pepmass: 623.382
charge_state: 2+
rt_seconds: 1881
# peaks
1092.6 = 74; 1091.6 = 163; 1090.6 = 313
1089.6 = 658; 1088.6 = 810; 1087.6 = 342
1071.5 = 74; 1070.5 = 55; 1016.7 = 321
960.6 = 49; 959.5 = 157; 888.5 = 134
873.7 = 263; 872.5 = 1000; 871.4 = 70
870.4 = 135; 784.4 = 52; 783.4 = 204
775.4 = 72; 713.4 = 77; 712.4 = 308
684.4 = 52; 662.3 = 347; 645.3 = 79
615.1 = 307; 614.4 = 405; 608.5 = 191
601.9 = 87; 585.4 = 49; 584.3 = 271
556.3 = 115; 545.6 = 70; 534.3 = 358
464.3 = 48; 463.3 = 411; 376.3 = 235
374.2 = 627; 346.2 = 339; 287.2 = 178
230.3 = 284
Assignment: (tmt)-GSPIQASK(tmt)
Confidence: confident
Other candidates: none
Modified residues: a TMT 6/10/11-plex tag on the N-terminus and a TMT 6/10/11-plex tag on K8 | Chemical formula: C49[13C]8H98N12[15N]2O16 | Theoretical neutral mass: 1244.7494 Da | Share of listed intensity explained: 60% | Cleavages seen: 7 of 7 | Measured neutral mass: 1244.749 Da
Ion assignments: b1 287.2, a2 346.2, b2 374.2, y1 376.3, y2 463.3, y2 13C 464.3, y3 534.3, a4 556.3, b4 584.3, b4 13C 585.4, precursor-H2O^2 614.4, y4-NH3 645.3, y4 662.3, a5 684.4, b5 712.4, b5 13C 713.4, y5 775.4, b6 783.4, b6 13C 784.4, b7 870.4, b7 13C 871.4, y6 872.5, y6 13C 873.7, y7 959.5, y7 13C 960.6

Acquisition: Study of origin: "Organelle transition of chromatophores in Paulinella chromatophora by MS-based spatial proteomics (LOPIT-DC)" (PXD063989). Derived from Paulinella chromatophora. Recorded for this sample: material: cells; channels: 10 differential centrifugation fractions plus whole cell lysate. Proteolytic enzyme: trypsin. MS2 spectra: CID, acquired on Orbitrap Fusion Lumos. Low-resolution MS/MS; allow 0.5 m/z on fragment masses.